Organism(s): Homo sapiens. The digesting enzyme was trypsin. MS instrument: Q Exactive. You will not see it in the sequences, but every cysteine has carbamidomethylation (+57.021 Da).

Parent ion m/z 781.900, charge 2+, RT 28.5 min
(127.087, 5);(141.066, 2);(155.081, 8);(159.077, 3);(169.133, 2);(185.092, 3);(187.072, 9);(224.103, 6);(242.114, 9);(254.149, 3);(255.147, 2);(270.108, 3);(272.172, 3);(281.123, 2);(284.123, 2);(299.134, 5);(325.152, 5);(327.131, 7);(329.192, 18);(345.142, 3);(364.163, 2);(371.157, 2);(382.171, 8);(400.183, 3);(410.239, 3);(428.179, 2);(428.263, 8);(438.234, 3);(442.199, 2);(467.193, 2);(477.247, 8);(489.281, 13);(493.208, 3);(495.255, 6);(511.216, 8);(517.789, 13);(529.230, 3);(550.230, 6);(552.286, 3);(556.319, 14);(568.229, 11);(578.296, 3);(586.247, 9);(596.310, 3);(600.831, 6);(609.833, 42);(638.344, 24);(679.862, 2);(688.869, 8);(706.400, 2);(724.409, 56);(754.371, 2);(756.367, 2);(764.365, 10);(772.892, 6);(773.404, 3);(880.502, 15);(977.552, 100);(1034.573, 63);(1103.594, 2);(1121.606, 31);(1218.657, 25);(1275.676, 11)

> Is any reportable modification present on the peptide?
None to report.

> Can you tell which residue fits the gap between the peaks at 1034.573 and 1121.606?
With a residue mass of 87.032, serine (S) matches the gap of 87.033.

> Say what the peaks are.
internal GP-CO 127.09
internal GP 155.08
a2 159.08
internal PS 185.09
b2 187.07
internal GPS-H2O 224.10
internal GPS 242.11
internal GPV 254.15
y2-NH3 255.15
b3-H2O 270.11
y2 272.17
internal GPSG 299.13
b4-H2O 327.13
y3 329.19
b4 345.14
y4 428.26
internal PSGPV 438.23
b5 442.20
y11++ 489.28
internal PSGPVG 495.26
b6-H2O 511.22
y12++ 517.79
b6 529.23
y6 556.32
b7-H2O 568.23
b7 586.25
y14-H2O++ 600.83
y14++ 609.83
y15++ 638.34
y16-H2O++ 679.86
y16++ 688.87
y8 724.41
b9-H2O 764.37
precursor-H2O++ 772.89
y10 880.50
y11 977.55
y12 1034.57
y13-H2O 1103.59
y13 1121.61
y14 1218.66
y15 1275.68

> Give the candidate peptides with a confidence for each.
GETGPSGPVGPAGAVGPR
Confidence in the match: secure

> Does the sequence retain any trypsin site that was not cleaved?
No.

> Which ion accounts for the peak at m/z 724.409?
Peak m/z 724.409 -> y8: the last 8 residues (PAGAVGPR), charge 1+.

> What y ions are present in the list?
y2, y3, y4, y6, y8, y10, y11, y12, y13, y14, y15 and y16.

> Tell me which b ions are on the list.
b2, b4, b5, b6 and b7.